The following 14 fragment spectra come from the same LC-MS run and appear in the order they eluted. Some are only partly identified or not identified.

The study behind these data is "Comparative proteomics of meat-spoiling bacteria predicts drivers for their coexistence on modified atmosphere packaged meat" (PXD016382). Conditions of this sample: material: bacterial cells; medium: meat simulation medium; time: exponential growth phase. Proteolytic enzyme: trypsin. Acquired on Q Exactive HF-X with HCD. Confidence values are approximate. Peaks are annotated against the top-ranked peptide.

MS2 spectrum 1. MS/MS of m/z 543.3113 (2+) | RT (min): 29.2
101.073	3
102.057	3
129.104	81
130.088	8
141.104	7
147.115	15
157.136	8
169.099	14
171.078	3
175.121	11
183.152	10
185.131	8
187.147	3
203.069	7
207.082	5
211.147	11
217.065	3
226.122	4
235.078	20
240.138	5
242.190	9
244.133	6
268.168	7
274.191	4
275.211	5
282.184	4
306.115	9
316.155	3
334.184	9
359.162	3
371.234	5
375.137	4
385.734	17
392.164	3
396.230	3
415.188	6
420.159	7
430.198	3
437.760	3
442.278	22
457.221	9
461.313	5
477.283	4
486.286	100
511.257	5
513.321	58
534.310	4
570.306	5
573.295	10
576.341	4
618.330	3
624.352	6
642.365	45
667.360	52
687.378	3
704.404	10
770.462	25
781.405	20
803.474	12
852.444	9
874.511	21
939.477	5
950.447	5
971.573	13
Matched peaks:
y1 +R: 175.121
y4 +PIQ: 513.321
y5 +E: 642.365
y6 +K: 770.462
y6 2+: 385.734
y7 2+ +I: 442.278
b2 +SD: 203.069
b3 +I: 316.155
b5 +KE: 573.295
y5-H2O: 624.352
int. IKE: 371.234
imm(Q): 101.073
imm(E): 102.057
Interpretation: SDIKEPIQR (prob. 0.98)

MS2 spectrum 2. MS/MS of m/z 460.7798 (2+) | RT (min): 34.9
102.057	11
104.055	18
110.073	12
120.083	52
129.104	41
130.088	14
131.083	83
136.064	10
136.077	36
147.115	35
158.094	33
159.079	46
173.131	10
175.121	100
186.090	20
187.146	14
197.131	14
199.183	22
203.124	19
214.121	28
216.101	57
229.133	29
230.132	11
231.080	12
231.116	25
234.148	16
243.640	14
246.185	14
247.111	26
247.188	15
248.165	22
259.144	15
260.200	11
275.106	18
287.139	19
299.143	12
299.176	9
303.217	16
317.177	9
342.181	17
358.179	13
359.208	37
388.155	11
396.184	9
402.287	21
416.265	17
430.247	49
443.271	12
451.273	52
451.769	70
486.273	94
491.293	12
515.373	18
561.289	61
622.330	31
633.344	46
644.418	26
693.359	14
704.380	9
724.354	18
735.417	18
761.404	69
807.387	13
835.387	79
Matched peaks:
y1 +R: 175.121
y2 +K: 303.217
y3 +V: 402.287
y4 +L: 515.373
y5 +E: 644.418
y1-NH3: 158.094
b3-NH3: 388.155
p-H2O 2+: 451.273
p-NH3 2+: 451.769
imm(E): 102.057
imm(F): 120.083
Interpretation: QFELVKR picked at isotope +1 (prob. 0.98)

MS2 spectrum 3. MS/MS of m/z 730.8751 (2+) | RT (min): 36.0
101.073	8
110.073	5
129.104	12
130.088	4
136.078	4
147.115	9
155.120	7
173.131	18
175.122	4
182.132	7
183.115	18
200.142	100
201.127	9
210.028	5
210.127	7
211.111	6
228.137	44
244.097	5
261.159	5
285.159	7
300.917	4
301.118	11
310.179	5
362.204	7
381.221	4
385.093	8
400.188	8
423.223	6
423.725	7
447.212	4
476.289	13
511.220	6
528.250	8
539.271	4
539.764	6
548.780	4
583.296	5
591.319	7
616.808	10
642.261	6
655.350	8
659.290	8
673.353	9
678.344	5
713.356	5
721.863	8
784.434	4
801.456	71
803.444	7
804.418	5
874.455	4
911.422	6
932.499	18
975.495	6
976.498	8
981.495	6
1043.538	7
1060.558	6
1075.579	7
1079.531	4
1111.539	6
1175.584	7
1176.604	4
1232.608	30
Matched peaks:
y1 +K: 147.115
y4 +NSK: 476.289
y5 +D: 591.319
y7 +PL: 801.456
y8 +M: 932.499
y9 +Q: 1060.558
y10 +D: 1175.584
y11 +G: 1232.608
y11 2+: 616.808
y12 2+ +L: 673.353
b2 +NL: 228.137
b3 +G: 285.159
b4 +D: 400.188
b5 +Q: 528.250
b6 +M: 659.290
y1-H2O: 129.104
y1-NH3: 130.088
y7-NH3: 784.434
y9-NH3: 1043.538
b2-H2O: 210.127
b2-NH3: 211.111
b5-NH3: 511.220
b6-NH3: 642.261
a2: 200.142
p-NH3 2+: 721.863
int. DQ: 244.097
int. GDQ: 301.118
int. PLDNSK: 655.350
imm(Q): 101.073
Interpretation: NLGDQMPLDNSKK picked at isotope +1 (prob. 0.99)

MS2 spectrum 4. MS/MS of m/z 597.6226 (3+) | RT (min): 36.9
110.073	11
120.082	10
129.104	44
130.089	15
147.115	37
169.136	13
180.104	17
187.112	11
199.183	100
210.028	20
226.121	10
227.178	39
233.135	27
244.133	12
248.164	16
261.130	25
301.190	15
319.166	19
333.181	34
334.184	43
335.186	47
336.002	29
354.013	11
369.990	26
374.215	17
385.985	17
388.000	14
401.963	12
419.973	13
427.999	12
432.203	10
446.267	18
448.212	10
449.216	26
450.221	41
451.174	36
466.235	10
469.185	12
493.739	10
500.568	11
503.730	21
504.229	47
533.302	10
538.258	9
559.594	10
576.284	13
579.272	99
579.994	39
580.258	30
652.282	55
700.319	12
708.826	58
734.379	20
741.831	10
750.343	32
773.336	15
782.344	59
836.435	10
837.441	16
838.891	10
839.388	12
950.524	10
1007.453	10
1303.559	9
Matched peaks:
y1 +K: 147.115
y2 +T: 248.164
y4 +PT: 446.267
y5 +S: 533.302
y7 +SN: 734.379
y9 2+ +DH: 493.739
y12 +SDD: 1303.559
y12 2+: 652.282
y13 2+ +L: 708.826
y14 2+ +M[Oxidation]: 782.344
y15 2+ +L: 838.891
y15 3+: 559.594
b2 +LL: 227.178
b3 +M[Oxidation]: 374.215
y1-H2O: 129.104
y1-NH3: 130.089
y13-NH3 2+: 700.319
y14-CH4SO 2+: 750.343
y14-H2O 2+: 773.336
a2: 199.183
imm(H): 110.073
y15 2+ isotope: 839.388
Interpretation: LLM[Oxidation]LSDDDHSNSPTTK picked at isotope +1 (prob. 0.99)

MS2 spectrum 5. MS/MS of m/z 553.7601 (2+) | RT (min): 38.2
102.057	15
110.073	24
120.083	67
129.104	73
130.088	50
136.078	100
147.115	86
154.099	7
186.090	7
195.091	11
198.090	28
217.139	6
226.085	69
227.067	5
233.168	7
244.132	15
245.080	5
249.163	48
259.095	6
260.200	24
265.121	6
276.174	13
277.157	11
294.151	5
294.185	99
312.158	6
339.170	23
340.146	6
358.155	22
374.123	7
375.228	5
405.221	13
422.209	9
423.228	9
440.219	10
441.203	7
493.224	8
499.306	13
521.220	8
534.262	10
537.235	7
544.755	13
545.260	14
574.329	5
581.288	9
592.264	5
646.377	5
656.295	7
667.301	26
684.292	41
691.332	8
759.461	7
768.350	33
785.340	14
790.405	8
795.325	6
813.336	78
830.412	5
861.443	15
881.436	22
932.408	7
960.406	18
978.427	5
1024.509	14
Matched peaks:
y1 +K: 147.115
y2 +F: 294.185
y3 +E: 423.228
y5 +DE: 667.301
y6 +T: 768.350
y7 +L: 881.436
b2 +QD[Dehydrated]: 226.085
b3 +L: 339.170
b4 +T: 440.219
b6 +DE: 684.292
b7 +E: 813.336
b8 +F: 960.406
y1-H2O: 129.104
y1-NH3: 130.088
y2-H2O: 276.174
y2-NH3: 277.157
y3-H2O: 405.221
y4-H2O: 534.262
b4-H2O: 422.209
b5-H2O: 537.235
b7-H2O: 795.325
a2: 198.090
a6: 656.295
a7: 785.340
a8: 932.408
p-H2O 2+: 544.755
int. DE-H2O: 227.067
int. DE: 245.080
int. EE: 259.095
int. D[Dehydrated]LT-H2O: 294.151
int. D[Dehydrated]LT: 312.158
int. DEE: 374.123
imm(E): 102.057
imm(F): 120.083
p-H2O 2+ isotope: 545.260
Interpretation: QD[Dehydrated]LTDEEFK (prob. 0.90)

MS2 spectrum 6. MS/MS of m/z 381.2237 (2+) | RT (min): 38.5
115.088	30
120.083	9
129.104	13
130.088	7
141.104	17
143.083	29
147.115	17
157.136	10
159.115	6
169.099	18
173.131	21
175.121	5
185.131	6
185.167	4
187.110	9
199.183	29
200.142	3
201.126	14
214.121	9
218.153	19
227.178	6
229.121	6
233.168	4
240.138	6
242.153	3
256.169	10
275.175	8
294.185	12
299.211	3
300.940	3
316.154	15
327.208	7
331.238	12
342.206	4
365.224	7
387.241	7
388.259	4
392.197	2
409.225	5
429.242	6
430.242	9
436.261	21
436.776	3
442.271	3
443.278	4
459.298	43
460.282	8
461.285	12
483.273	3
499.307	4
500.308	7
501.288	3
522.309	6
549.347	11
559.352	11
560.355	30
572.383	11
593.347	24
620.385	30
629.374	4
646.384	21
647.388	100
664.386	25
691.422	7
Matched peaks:
y1 +R: 175.121
y3 +FS: 409.225
y4 +L: 522.309
y5 +A: 593.347
y6 +A: 664.386
b2 +PA: 169.099
b3 +A: 240.138
y3-NH3: 392.197
a2: 141.104
imm(F): 120.083
Interpretation: PAALFSR (prob. 0.75)

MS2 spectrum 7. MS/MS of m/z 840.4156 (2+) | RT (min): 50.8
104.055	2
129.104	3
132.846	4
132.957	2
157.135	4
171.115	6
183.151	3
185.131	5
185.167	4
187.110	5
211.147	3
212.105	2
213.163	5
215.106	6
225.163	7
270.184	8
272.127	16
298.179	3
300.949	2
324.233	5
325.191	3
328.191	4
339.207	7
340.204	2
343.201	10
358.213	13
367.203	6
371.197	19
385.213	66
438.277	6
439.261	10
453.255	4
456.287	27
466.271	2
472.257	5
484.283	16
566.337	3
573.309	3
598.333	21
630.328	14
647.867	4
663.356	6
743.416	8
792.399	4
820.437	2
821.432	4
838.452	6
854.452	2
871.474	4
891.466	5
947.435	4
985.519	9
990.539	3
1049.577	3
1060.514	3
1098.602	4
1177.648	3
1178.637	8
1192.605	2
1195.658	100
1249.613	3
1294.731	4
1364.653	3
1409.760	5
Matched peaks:
y5: 663.356
y6 +E: 792.399
y7 +V: 891.466
y8 +V: 990.539
y10 +N[Deamidated]S: 1192.605
y11 +G: 1249.613
y12 +D: 1364.653
b2 +AI: 185.131
a2: 157.135
imm(M): 104.055
Interpretation: AIMDGN[Deamidated]SVVEPLYDR (prob. 0.85)

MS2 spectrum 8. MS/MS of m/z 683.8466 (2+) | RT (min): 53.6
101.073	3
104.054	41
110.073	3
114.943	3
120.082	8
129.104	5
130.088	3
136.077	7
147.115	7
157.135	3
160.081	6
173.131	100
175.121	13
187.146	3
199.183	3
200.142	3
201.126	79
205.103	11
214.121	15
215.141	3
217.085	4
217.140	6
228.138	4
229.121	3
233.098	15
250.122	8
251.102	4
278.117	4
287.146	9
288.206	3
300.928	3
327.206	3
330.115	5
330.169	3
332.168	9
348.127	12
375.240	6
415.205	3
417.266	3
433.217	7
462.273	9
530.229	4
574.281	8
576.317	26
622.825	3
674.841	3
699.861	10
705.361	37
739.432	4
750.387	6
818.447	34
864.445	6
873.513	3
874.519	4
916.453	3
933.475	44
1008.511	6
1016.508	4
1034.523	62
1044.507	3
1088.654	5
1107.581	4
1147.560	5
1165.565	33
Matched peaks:
y1 +R: 175.121
y2 +L: 288.206
y3 +S: 375.240
y4 +S: 462.273
y5 +N: 576.317
y6 +E: 705.361
y7 +L: 818.447
y8 +D: 933.475
y9 +T: 1034.523
y10 +M: 1165.565
b2 +SL: 201.126
b3 +M: 332.168
b4 +T: 433.217
y8-NH3: 916.453
y9-H2O: 1016.508
y10-H2O: 1147.560
y10-H2O 2+: 574.281
b4-H2O: 415.205
b5-H2O: 530.229
a2: 173.131
int. MT-CO: 205.103
int. TD: 217.085
int. DL: 229.121
int. MT: 233.098
int. MTD-H2O: 330.115
int. TDL: 330.169
int. MTD: 348.127
imm(M): 104.054
Interpretation: SLMTDLENSSLR picked at isotope +1 (prob. 0.99)

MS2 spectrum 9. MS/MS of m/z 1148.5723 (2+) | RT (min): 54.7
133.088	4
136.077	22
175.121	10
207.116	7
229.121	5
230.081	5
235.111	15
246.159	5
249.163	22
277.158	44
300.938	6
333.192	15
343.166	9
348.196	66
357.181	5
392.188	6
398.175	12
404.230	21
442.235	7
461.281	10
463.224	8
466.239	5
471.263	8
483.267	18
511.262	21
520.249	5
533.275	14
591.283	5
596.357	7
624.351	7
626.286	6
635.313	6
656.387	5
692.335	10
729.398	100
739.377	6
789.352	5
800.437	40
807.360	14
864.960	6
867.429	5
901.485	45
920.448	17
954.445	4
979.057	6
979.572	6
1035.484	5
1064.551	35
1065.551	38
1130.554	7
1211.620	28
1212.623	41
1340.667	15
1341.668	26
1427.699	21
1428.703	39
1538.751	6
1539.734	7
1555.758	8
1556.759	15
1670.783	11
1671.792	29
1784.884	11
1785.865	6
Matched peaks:
y1 +R: 175.121
y2 +A: 246.159
y3 +S: 333.192
y4 +A: 404.230
y5 +E: 533.275
y7 +PV: 729.398
y8 +A: 800.437
y9 +T: 901.485
y10 +Y: 1064.551
y11 +F: 1211.620
y12 +E: 1340.667
y13 +S: 1427.699
y14 +Q: 1555.758
y15 +D: 1670.783
b2 +LY: 277.158
b3 +A: 348.196
b4 +Y: 511.262
b5 +L: 624.351
b6 +D: 739.377
b7 +Q: 867.429
a2: 249.163
a4: 483.267
int. YA-CO: 207.116
int. LD: 229.121
int. YA: 235.111
int. LDQ: 357.181
int. YLD: 392.188
int. YAY: 398.175
int. AYLD: 463.224
int. YLDQ: 520.249
imm(Y): 136.077
y10 isotope: 1065.551
y11 isotope: 1212.623
y12 isotope: 1341.668
y13 isotope: 1428.703
y14 isotope: 1556.759
y15 isotope: 1671.792
Interpretation: LYAYLDQSEFYTAPVEASAR picked at isotope +2 (prob. 0.99)

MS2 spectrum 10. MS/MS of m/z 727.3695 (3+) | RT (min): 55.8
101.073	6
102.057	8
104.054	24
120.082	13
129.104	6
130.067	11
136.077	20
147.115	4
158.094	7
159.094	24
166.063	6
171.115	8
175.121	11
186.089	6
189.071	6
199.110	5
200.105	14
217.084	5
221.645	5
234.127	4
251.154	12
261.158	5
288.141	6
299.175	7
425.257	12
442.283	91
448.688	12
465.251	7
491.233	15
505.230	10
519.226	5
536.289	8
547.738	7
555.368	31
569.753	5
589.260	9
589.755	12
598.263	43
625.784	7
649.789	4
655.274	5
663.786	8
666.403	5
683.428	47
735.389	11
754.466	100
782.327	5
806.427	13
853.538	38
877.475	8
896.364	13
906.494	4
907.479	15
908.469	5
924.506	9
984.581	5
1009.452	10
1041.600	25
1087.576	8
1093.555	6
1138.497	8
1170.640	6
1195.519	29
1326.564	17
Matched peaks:
y1 +R: 175.121
y4 +PGI: 442.283
y4 2+: 221.645
y5 +I: 555.368
y6 +Q: 683.428
y7 +A: 754.466
y8 +V: 853.538
y9 +M: 984.581
y10 +G: 1041.600
y11 +E: 1170.640
b2 +TP: 199.110
b7: 782.327
b8 +N: 896.364
b8 2+: 448.688
b9 +L: 1009.452
b9 2+: 505.230
b10 +E: 1138.497
b10 2+: 569.753
b11 +G: 1195.519
b11 2+: 598.263
b12 +M: 1326.564
b12 2+: 663.786
y1-NH3: 158.094
y4-NH3: 425.257
y6-NH3: 666.403
b11-H2O 2+: 589.260
b11-NH3 2+: 589.755
b12-NH3 2+: 655.274
a2: 171.115
int. GM: 189.071
int. AQ: 200.105
int. GMV: 288.141
int. VAQ: 299.175
imm(Q): 101.073
imm(E): 102.057
imm(M): 104.054
Interpretation: TPEMHADNLEGMVAQIPGIR picked at isotope +1 (prob. 0.99)

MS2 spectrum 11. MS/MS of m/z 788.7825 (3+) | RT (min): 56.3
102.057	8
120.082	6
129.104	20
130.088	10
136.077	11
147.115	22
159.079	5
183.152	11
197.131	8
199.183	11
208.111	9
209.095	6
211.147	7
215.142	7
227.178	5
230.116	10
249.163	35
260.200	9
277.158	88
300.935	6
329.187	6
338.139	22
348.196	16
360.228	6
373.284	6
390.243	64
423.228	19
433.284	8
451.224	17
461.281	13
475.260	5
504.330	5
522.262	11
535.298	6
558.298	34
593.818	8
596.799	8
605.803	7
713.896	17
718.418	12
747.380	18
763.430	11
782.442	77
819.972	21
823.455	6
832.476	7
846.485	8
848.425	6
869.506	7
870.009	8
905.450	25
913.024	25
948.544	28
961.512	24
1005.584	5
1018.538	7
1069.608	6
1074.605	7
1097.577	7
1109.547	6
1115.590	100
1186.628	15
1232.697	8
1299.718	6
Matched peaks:
y1 +K: 147.115
y3 +NV: 360.228
y4 +D: 475.260
y13 2+: 713.896
y14 2+ +V: 763.430
y15 2+ +I: 819.972
y16 2+ +V: 869.506
y17 2+ +S: 913.024
y18 2+ +A: 948.544
y20 2+ +EI: 1069.608
y1-H2O: 129.104
y1-NH3: 130.088
b2-H2O: 208.111
b2-NH3: 209.095
b3-NH3: 338.139
b4-NH3: 451.224
b5-NH3: 522.262
p-H2O 3+: 782.442
imm(E): 102.057
y16 2+ isotope: 870.009
Interpretation: QPEIASVIVGASRPEQLIDNVK picked at isotope +1 (prob. 0.85)

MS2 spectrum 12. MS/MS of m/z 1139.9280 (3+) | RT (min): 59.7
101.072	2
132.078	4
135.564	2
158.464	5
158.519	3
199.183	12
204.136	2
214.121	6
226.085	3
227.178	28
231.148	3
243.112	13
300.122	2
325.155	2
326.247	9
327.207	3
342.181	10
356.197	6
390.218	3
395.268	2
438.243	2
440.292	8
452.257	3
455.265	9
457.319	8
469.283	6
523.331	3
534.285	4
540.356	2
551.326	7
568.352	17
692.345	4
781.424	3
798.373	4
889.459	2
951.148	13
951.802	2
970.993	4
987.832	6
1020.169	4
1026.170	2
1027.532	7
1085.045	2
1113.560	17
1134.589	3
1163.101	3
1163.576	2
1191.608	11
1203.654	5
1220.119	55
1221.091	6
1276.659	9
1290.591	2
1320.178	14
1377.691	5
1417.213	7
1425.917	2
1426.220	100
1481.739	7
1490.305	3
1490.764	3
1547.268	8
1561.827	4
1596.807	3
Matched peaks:
y2 +GK: 204.136
y3 +W: 390.218
y7: 692.345
y12: 1203.654
y15 +AMR: 1561.827
y15 2+: 781.424
y17 2+ +TD: 889.459
y18 2+ +Y: 970.993
y19 2+ +I: 1027.532
y20 2+ +D: 1085.045
y21 2+ +G: 1113.560
y22 2+ +V: 1163.101
y23 2+ +G: 1191.608
y24 2+ +G: 1220.119
y25 2+ +I: 1276.659
y26 2+ +S: 1320.178
y27 2+ +D: 1377.691
b2 +IL: 227.178
b3 +V: 326.247
b4 +N: 440.292
b5 +Q[Ammonia-loss]: 551.326
a2: 199.183
a5: 523.331
int. VN: 214.121
int. NQ[Ammonia-loss]: 226.085
int. VNQ[Ammonia-loss]: 325.155
int. LVN: 327.207
int. LVNQ[Ammonia-loss]: 438.243
Interpretation: ILVNQ[Ammonia-loss]P[Oxidation]DSIGGVGDIYTDAMRPSLTLGTGSWGK (prob. 0.40)

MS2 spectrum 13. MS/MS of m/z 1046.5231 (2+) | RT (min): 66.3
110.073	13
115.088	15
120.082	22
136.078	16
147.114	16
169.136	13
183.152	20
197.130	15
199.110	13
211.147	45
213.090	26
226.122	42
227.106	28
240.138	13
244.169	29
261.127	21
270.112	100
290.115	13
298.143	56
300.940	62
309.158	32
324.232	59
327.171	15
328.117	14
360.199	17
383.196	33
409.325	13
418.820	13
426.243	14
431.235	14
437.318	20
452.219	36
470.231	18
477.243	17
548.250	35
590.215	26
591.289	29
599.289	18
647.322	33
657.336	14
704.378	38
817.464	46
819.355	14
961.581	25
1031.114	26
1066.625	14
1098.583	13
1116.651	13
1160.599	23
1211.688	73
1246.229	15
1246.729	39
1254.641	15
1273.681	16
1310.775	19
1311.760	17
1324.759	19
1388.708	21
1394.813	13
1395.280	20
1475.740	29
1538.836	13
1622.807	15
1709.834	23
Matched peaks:
y5: 477.243
y6 +N: 591.289
y7 +L: 704.378
y8 +I: 817.464
y11 +DEV: 1160.599
y12 +I: 1273.681
y13 +D: 1388.708
y14 +S: 1475.740
y15 +F: 1622.807
y16 +S: 1709.834
b2 +[Delta:H(2)C(2)]-DA: 213.090
b3 +G: 270.112
b4 +L: 383.196
b5 +S: 470.231
b8 +FSD: 819.355
b5-H2O: 452.219
b6-H2O: 599.289
imm(F): 120.082
Interpretation: [Delta:H(2)C(2)]-DAGLSFSDIDEVILNGGSTR (prob. 0.85)

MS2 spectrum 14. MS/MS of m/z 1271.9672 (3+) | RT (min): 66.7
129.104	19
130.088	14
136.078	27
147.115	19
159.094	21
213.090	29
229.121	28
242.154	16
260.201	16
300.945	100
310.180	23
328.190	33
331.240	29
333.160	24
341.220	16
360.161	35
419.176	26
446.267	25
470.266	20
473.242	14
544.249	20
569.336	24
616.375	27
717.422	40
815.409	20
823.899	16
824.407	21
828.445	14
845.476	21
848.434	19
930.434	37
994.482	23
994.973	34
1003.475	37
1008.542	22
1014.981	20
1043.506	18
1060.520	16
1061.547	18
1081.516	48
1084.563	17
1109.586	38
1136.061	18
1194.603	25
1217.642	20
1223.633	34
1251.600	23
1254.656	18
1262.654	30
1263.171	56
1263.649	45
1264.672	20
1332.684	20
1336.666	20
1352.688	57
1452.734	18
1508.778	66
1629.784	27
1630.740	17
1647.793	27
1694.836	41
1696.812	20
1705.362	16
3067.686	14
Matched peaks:
y1 +K: 147.115
y2 +I: 260.201
y3 +A: 331.240
y4 +D: 446.267
y6 +GL: 616.375
y7 +T: 717.422
y8 +Q: 845.476
y9 +Y: 1008.542
y10 +T: 1109.586
y11 +N: 1223.633
y12 +E: 1352.688
y14 +GV: 1508.778
y15 +W: 1694.836
b3 +QGF: 333.160
b15 2+: 823.899
b18 2+ +PDF: 1003.475
y1-H2O: 129.104
y1-NH3: 130.088
y8-NH3: 828.445
b5-NH3: 544.249
b8-NH3: 815.409
b10-NH3: 1081.516
b12-NH3: 1251.600
b15-NH3: 1629.784
b18-H2O 2+: 994.482
b18-NH3 2+: 994.973
int. PD: 213.090
int. IN[Deamidated]: 229.121
int. PDF: 360.161
int. PDFI: 473.242
imm(Y): 136.078
imm(W): 159.094
b15 2+ isotope: 824.407
Interpretation: QGFIN[Deamidated]ALSEHGITYNPDFIWGVENTYQTGLDAIK picked at isotope +1 (prob. 0.90)